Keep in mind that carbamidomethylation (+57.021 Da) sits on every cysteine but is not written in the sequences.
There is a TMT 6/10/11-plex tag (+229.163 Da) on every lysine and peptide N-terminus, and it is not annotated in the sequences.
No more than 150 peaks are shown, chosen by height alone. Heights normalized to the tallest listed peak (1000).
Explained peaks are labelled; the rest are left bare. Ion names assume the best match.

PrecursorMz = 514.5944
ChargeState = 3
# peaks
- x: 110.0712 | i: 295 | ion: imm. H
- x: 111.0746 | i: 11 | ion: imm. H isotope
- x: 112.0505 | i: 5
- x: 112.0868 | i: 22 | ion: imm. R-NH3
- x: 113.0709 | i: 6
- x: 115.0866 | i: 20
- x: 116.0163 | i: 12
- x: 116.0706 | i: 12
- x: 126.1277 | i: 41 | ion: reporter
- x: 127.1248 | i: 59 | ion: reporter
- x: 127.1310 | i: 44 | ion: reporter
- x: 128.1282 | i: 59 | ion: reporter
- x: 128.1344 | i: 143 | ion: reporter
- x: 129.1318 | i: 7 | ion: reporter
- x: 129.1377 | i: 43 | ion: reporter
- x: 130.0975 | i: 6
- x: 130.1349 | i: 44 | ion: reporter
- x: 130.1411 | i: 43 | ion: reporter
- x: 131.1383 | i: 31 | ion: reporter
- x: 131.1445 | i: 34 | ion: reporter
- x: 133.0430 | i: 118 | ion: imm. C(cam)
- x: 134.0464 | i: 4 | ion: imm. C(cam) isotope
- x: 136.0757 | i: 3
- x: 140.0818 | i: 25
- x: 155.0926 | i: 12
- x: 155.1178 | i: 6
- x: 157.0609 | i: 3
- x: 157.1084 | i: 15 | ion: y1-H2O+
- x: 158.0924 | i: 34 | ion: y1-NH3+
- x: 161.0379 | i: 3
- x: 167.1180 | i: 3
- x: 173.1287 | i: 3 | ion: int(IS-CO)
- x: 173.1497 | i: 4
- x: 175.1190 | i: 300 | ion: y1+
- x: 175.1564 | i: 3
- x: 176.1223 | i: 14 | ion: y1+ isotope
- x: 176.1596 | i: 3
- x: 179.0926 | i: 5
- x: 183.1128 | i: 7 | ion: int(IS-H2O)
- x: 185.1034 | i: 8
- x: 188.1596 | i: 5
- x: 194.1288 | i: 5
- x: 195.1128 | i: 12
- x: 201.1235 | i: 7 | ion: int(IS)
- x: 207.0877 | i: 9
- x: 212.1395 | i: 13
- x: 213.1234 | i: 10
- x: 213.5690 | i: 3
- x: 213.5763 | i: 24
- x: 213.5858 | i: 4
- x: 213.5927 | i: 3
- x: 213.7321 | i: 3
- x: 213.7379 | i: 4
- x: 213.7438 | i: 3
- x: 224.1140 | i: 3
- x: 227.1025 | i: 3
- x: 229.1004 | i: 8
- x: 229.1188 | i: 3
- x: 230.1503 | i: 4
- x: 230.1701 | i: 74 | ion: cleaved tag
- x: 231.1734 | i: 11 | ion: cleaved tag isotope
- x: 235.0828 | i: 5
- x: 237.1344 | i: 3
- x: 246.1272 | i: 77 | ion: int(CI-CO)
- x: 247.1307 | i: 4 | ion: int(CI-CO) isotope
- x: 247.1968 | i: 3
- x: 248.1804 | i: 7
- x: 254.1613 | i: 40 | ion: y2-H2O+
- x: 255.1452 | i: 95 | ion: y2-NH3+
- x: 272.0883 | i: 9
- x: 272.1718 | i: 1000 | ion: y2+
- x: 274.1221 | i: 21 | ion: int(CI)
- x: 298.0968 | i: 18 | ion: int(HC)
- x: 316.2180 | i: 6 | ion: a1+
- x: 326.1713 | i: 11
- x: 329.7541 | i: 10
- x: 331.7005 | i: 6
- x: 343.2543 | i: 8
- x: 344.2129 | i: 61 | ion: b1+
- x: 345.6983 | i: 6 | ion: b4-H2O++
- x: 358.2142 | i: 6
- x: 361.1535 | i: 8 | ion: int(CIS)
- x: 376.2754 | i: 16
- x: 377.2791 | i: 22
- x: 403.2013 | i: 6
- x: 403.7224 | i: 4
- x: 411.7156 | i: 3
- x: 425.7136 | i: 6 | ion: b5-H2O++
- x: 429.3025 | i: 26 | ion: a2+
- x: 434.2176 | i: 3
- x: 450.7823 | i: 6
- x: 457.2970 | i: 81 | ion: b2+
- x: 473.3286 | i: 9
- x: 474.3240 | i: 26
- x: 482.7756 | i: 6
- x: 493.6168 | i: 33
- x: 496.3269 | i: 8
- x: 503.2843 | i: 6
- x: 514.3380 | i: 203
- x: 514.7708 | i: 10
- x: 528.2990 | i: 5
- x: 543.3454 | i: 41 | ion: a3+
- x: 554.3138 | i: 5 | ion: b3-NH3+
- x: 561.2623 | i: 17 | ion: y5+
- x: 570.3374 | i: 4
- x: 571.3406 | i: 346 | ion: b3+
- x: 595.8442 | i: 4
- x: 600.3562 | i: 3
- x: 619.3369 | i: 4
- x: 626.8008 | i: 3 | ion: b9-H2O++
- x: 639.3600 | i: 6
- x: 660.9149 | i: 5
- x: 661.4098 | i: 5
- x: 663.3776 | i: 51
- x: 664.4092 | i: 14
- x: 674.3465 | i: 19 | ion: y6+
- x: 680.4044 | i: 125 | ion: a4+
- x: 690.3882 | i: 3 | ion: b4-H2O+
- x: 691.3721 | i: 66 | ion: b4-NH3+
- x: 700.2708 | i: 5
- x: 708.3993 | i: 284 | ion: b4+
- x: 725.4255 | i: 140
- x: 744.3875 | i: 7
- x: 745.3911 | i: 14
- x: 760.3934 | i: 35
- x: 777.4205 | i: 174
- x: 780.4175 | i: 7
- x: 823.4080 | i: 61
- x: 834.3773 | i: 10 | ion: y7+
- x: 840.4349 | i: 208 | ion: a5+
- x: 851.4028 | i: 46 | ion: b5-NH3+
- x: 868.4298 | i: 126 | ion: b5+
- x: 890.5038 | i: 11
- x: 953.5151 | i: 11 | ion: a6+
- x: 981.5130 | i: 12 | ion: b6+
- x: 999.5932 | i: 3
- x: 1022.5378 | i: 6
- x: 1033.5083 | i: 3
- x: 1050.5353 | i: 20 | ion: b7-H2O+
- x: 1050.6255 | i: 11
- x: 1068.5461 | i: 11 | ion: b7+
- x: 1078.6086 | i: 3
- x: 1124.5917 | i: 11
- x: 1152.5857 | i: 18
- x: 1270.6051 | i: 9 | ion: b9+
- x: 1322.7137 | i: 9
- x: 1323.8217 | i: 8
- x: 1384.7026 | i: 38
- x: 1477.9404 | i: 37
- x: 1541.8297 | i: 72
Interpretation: NLNHCISSDPR
Confidence in the match: 99%
Close rivals: n/a
Chemical formula: C60[13C]4H105N20[15N]O21S
Calculated monoisotopic mass: 1540.7619 Da
Mass error: -0.4 ppm
Protein match: Histone deacetylase 4 (HDAC4, P56524)
Protein's organism: Homo sapiens

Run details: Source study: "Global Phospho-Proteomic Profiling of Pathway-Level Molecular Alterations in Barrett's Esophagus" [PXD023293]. Organism(s): Homo sapiens. Recorded for this sample: material: esophageal biopsy; multiplexed: Barrett's esophagus, paired adjacent normal and non-Barrett's control biopsies. The digestion used trypsin. Mass spectrometer used: Q Exactive HF-X. Where isotope peaks gave a fragment's charge, it was converted to its singly charged m/z.